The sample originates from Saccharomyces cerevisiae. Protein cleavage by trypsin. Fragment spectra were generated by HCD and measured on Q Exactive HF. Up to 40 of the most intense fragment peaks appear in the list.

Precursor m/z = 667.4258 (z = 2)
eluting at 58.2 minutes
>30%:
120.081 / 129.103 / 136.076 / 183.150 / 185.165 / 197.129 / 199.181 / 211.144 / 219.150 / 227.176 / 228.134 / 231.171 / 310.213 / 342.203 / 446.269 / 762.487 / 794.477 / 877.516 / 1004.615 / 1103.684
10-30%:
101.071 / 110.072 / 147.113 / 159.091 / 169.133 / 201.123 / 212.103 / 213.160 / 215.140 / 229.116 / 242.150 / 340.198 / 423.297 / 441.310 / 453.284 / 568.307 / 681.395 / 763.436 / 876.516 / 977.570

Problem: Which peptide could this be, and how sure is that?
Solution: LLDPNKLPLVIV
ID confidence: 0.99
Lower-ranked matches: -

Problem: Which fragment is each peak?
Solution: y_2+ (231.17); a_2+ (199.18); b_2+ (227.18); b_10+ (1103.68); b_9+ (1004.62); int PLV (310.21); b_7+ (794.48); b_3+ (342.20); b_8++ (446.27); int PNK (340.20); int LPLV (423.30); y_2-H2O+ (213.16); int PNKL (453.28); b_6+ (681.40)

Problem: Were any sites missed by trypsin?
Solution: 1 found, after K6.

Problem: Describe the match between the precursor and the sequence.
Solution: A theoretical m/z of 667.4263 puts the error at -0.8 ppm.